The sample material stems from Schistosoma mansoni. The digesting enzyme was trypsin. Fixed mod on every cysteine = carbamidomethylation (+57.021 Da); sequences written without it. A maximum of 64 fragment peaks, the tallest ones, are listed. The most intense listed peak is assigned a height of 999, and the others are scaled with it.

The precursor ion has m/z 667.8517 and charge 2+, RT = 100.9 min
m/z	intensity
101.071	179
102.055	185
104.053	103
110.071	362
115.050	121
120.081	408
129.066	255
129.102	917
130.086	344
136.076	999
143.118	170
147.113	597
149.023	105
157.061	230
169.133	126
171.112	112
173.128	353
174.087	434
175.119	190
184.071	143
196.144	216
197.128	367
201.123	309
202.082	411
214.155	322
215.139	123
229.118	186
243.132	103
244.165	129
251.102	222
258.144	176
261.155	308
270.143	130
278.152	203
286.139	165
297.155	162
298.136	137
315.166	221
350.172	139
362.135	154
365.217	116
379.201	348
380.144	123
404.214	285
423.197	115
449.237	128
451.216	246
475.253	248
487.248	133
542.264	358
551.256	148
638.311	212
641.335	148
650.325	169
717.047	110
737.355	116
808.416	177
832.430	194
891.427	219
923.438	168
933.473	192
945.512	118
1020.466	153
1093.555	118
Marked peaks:
  147.113 y1
  404.214 y4
  475.253 y5
  638.311 y6
  808.416 y8
  923.438 y9
  1093.555 y11
  129.102 y1-H2O
  130.086 y1-NH3
  258.144 y2-H2O
  101.071 a1
  214.155 a2
  286.139 int(GLD)
  102.055 Imm-E
  136.076 Imm-Y
Assignment: QLGLDGLYAGAEK
Match confidence: confident
Formula: C59H95N15O20 | Precursor error: +0.8 ppm | Intensity explained: 34% | Bonds covered: 7 of 12 | Protein: Large ribosomal subunit protein uL18 (A0A5K4FC15) | Organism: Schistosoma mansoni
Likely interfering peptide: NSLESYVYTMK (2+, m/z 667.82): b2 202.082, y2 278.152, b3 315.166, y3 379.201, y4 542.264, y5 641.335, y7 891.427, y8 1020.466